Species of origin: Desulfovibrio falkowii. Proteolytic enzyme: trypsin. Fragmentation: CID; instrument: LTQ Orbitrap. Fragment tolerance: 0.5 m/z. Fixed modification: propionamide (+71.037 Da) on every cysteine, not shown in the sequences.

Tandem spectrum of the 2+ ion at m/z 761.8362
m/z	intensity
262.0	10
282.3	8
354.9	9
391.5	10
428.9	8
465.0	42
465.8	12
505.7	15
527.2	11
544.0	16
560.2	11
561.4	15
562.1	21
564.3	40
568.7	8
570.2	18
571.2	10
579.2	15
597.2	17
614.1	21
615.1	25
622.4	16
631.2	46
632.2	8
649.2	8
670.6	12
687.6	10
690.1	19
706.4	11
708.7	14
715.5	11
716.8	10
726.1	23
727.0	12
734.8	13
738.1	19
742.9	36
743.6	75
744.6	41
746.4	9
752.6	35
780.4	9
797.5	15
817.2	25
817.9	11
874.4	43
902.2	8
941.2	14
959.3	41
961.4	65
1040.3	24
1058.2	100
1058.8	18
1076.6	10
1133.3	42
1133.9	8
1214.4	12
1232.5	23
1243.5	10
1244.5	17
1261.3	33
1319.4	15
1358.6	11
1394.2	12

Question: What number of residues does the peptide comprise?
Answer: 15 amino acid residues.

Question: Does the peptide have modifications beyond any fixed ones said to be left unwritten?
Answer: No.

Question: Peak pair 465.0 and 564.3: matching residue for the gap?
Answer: Gap 99.3: valine (V), residue mass 99.1.

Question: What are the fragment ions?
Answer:
262.0 b_2
428.9 b_4-H2O or y_9-H2O(2+)
465.0 y_4
544.0 b_5-H2O
562.1 b_5
564.3 y_5
631.2 y_13(2+) or b_6-H2O
649.2 b_6
752.6 precursor-H2O(2+)
817.2 y_8
874.4 y_9
941.2 b_10-H2O
959.3 b_10
961.4 y_10
1040.3 b_11-H2O
1058.2 b_11
1076.6 y_11
1133.3 y_12
1214.4 b_12-H2O
1232.5 b_12
1243.5 y_13-H2O
1244.5 y_13-NH3
1261.3 y_13
1319.4 b_13
1358.6 b_14-H2O

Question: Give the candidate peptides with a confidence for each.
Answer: SCQGDSGGPVVCSGK (0.99)

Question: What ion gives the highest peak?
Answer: m/z 1058.2 is b_11: the first 11 residues (SCQGDSGGPVV), charge 1+.

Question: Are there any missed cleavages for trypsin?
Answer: It has none.

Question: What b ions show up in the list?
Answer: b2, b5, b6, b10, b11, b12 and b13.